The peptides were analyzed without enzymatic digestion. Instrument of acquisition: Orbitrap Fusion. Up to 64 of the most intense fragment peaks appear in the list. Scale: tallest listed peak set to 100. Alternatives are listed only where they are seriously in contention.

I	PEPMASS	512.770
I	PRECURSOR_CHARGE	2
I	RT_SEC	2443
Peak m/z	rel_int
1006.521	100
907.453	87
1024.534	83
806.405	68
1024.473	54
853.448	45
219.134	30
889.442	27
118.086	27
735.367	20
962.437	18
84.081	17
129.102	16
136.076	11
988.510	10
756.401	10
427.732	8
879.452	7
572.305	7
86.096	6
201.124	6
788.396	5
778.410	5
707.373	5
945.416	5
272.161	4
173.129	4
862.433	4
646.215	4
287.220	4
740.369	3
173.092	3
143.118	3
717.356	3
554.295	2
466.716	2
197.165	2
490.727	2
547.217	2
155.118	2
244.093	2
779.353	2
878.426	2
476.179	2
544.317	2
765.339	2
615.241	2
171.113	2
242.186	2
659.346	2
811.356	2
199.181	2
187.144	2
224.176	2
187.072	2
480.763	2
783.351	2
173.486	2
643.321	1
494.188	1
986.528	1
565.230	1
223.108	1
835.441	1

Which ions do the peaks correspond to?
{"118.086": "y1 +V", "219.134": "y2 +T", "783.351": "y8", "242.186": "b2 +KL", "572.305": "b6", "735.367": "b7 +Y", "806.405": "b8 +A", "907.453": "b9 +T", "201.124": "y2-H2O", "272.161": "y3-H2O", "765.339": "y8-H2O", "878.426": "y9-H2O", "224.176": "b2-H2O", "554.295": "b6-H2O", "717.356": "b7-H2O", "788.396": "b8-H2O", "889.442": "b9-H2O", "707.373": "a7", "778.410": "a8", "879.452": "a9", "1024.534": "precursor", "143.118": "internal LG-CO", "171.113": "internal LG", "173.092": "internal AT", "187.072": "internal GE", "244.093": "internal GEG", "84.081": "immonium K-NH3", "86.096": "immonium L/I", "136.076": "immonium Y"}

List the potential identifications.
KLGEGSYATV 99%

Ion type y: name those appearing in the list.
y1, y2 and y8.